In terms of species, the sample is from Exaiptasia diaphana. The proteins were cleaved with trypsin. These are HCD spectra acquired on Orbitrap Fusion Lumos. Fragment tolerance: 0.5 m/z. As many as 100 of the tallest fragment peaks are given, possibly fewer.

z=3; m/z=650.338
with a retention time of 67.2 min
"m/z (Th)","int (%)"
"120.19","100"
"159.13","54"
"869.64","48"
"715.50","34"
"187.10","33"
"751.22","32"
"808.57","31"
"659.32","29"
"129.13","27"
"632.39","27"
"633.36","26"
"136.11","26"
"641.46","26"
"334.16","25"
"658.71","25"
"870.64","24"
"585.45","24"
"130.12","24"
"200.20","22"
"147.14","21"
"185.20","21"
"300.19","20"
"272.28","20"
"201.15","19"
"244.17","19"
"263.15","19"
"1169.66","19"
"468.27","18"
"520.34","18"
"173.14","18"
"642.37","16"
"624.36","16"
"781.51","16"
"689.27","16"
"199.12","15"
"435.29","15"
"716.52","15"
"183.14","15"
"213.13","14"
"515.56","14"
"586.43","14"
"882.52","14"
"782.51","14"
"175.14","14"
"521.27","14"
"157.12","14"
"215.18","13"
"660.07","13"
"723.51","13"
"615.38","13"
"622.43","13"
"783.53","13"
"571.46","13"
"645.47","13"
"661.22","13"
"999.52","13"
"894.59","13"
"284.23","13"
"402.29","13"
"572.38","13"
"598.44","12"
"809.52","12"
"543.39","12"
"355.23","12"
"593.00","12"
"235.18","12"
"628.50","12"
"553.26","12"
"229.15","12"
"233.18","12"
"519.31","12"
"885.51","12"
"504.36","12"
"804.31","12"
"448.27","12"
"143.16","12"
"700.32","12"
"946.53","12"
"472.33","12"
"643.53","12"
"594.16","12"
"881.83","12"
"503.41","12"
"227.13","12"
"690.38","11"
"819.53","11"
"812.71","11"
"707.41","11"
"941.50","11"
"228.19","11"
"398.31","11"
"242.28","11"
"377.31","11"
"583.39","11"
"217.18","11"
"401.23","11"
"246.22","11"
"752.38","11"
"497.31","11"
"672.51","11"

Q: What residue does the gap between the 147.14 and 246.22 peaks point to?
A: That is a gap of 99.08, so it matches valine (V) (residue mass 99.07).

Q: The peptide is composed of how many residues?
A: Residue count: 18.

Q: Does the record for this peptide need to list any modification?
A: None to report.

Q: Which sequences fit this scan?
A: DAFDALFDNAPEKLGVVK - confident, 99%

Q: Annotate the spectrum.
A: Imm-F at 120.19, y1-H2O at 129.13, y1 at 147.14, a2 at 159.13, b2 at 187.10, y2-NH3 at 229.15, y2 at 246.22, b3 at 334.16, y4 at 402.29, y11²⁺ at 585.45, y13²⁺ at 715.50, y14²⁺ at 751.22, y15²⁺ at 808.57, y8 at 869.64, y8 M+1 at 870.64, y11 at 1169.66

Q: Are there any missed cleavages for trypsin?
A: The count is 1, after K13.

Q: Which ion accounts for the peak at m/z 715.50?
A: m/z 715.50 = y13²⁺; the last 13 residues (LFDNAPEKLGVVK), charge 2+.

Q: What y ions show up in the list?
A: y1, y2, y4, y8, y11, y13, y14 and y15.